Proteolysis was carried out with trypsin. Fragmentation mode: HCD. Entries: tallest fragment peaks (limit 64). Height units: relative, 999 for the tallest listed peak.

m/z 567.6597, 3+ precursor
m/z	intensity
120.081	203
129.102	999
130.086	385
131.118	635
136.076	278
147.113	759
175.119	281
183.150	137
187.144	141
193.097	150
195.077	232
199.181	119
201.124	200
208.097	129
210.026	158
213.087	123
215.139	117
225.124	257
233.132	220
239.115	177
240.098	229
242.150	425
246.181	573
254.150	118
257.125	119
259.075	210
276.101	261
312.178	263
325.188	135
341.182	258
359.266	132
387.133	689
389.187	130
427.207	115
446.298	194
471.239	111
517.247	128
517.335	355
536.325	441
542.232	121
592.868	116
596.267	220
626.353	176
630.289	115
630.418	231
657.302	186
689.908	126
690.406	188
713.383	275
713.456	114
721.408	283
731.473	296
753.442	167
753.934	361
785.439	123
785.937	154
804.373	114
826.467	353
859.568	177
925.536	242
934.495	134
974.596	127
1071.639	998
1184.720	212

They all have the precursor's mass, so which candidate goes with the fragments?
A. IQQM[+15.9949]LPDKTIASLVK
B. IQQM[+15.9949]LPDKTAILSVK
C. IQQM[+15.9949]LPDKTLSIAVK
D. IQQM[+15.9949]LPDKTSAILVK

Choice A (IQQM[+15.9949]LPDKTIASLVK).

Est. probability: 99%
Fragment assignments:
129.102 y1-H2O
130.086 y1-NH3
147.113 y1
201.124 internal SL
213.087 internal PD
215.139 y4-NH3(2+)
225.124 b2-NH3
242.150 b2
246.181 y2
257.125 internal QQ
276.101 internal QM[+15.9949]
341.182 internal PDK
359.266 y3
389.187 internal QM[+15.9949]L
446.298 y4
517.247 b4
517.335 y5
536.325 y10(2+)
592.868 y11(2+)
626.353 internal PDKTIA
630.418 y6
713.456 y7-H2O
721.408 y13-H2O(2+)
731.473 y7
785.439 y14-H2O(2+)
785.937 y14-NH3(2+)
859.568 y8
974.596 y9
1071.639 y10
1184.720 y11